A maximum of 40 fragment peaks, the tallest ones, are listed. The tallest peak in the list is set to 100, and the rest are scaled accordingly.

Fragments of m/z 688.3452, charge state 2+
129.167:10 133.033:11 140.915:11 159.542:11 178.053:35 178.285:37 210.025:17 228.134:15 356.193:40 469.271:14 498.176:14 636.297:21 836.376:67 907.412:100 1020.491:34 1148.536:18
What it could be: {"LNQLAAEASESSR": 0.90}
From protein: Adenosine kinase (Adk3, Q7JWW6)
Residues: 69-81
Taxon: Drosophila melanogaster
Precursor neutral mass: 1374.676 Da
Residues whose order the peaks leave open: L1-N2, A6-E7, A8-R13
Annotated peaks:
129.167 10 ?
133.033 11 ?
140.915 11 ?
159.542 11 ?
178.053 35 ?
178.285 37 ?
210.025 17 ?
228.134 15 b2
356.193 40 b3
469.271 14 b4
498.176 14 ?
636.297 21 y6
836.376 67 y8
907.412 100 y9
1020.491 34 y10
1148.536 18 ?

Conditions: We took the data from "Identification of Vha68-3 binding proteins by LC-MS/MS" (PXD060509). Sample organism: Drosophila melanogaster. The study identifies proteins that bind Vha68-3 in Drosophila S2 cells. HA-tagged Vha68-3 was expressed and immunoprecipitated with anti-HA beads, and bound proteins were identified by label-free LC-MS/MS and compared with a control immunoprecipitation. HA-tag immunoprecipitation from transfected S2 cells; SDS-PAGE, in-gel trypsin digestion, StageTip desalting; Easy-nLC 1200 C18 nanoLC, Orbitrap Fusion Lumos DDA with HCD; label-free quantification. The sample: strain: S2 cell line; material: cells; extract: anti-HA immunoprecipitate, in-gel digest. The peptides result from digestion with trypsin. Instrument for these spectra: Orbitrap Fusion Lumos. These are deconvoluted peaks, so an ion of higher charge, the precursor included, can appear at its 1+ m/z.